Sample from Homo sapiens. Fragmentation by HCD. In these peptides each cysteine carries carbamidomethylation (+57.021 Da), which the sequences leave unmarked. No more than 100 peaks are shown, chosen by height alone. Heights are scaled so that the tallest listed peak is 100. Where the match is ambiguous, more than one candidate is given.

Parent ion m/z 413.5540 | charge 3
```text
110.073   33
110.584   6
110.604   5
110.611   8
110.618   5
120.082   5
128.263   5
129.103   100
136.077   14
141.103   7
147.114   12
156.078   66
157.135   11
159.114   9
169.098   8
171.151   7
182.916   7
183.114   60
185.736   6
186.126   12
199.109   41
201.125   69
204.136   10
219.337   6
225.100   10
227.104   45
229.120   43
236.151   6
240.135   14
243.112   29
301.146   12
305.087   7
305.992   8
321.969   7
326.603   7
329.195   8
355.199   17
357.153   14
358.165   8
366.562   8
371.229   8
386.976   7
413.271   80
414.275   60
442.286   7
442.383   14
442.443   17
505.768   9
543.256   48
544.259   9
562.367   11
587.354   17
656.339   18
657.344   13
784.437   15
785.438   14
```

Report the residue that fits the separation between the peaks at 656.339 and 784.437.
The distance between the peaks is 128.098, which fits the residue mass of lysine (K), 128.095.

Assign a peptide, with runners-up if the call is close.
IDPEKLSVNSH (confident, 99%)

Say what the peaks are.
156.078 y1 | 243.112 y2 | 357.153 y3 | 543.256 y5 | 656.339 y6 | 784.437 y7 | 505.768 y9^2 | 229.120 b2 | 225.100 y2-H2O | 201.125 a2 | 355.199 internal PEK | 371.229 internal EKL | 110.073 imm. H | 544.259 y5+i | 657.344 y6+i | 785.438 y7+i

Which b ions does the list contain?
b2.

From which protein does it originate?
Acyl carrier protein, mitochondrial (NDUFAB1, O14561), residues 93 to 103.

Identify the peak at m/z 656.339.
The ion y6 gives the peak at m/z 656.339; it corresponds to the last 6 residues (LSVNSH), charge 1+.